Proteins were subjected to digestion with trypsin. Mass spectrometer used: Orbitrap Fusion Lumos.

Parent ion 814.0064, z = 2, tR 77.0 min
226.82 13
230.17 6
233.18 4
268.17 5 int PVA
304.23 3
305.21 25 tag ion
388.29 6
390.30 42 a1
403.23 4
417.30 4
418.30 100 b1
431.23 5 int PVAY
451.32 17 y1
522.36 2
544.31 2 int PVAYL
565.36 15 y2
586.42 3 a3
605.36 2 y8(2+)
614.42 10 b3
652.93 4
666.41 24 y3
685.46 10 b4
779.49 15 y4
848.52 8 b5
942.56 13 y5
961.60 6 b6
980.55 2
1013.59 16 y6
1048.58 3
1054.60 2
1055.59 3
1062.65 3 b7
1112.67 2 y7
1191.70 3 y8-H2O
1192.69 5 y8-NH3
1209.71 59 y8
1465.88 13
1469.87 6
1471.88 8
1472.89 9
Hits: {"(tmtpro)-IPVAYLTNK(tmtpro)": "99%"}
PTMs: a TMTpro tag on the N-terminus and a TMTpro tag on K9 | Formula: C64[13C]14H129N13[15N]4O19 | Precursor mass error: -1.2 ppm | Explained intensity: 81% | Bond coverage: 8 of 8 | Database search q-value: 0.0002 | Neutral mass: 1625.998 Da | Order taken from the database: none